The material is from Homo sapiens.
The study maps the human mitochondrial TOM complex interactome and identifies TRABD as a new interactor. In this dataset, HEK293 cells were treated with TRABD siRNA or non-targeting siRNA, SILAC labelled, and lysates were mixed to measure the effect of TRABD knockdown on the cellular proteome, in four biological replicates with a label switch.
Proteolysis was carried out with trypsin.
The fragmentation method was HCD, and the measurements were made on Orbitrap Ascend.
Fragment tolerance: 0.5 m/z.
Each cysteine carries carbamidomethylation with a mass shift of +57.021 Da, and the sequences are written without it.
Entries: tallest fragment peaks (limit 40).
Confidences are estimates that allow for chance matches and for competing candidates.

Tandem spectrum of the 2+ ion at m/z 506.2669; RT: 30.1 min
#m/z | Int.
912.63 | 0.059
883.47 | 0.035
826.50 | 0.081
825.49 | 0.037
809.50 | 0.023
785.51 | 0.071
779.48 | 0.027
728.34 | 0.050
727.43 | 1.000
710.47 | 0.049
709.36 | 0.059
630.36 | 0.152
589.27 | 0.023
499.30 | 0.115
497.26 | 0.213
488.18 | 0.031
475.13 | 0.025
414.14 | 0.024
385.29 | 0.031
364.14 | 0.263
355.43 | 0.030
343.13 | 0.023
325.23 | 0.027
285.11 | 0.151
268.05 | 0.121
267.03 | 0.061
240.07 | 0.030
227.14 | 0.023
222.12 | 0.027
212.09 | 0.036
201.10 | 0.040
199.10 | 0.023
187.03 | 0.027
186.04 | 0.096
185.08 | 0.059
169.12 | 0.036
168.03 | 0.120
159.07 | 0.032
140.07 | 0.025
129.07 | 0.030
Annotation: 185.08 is y1 +R[Label:13C(6)15N(4)], 385.29 is y3 +SL, 499.30 is y4 +N, 630.36 is y5 +M, 727.43 is y6 +P, 826.50 is y7 +V, 883.47 is y8 +G, 186.04 is b2 +QG, 285.11 is b3 +V, 709.36 is y6-H2O, 268.05 is b3-NH3, 168.03 is b2-H2O or y1-NH3, 364.14 is b4-H2O or y6^2+, 497.26 is prec-H2O^2+, 728.34 is y6 isotope
Ranked matches:
* QGVPMNSLR[Label:13C(6)15N(4)] (0.99)
Molecular formula: C35[13C]6H72N10[15N]4O13S
Explained intensity: 75%
Bonds covered: 7 of 8
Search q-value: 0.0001
Stretches of unproven order: S7-L8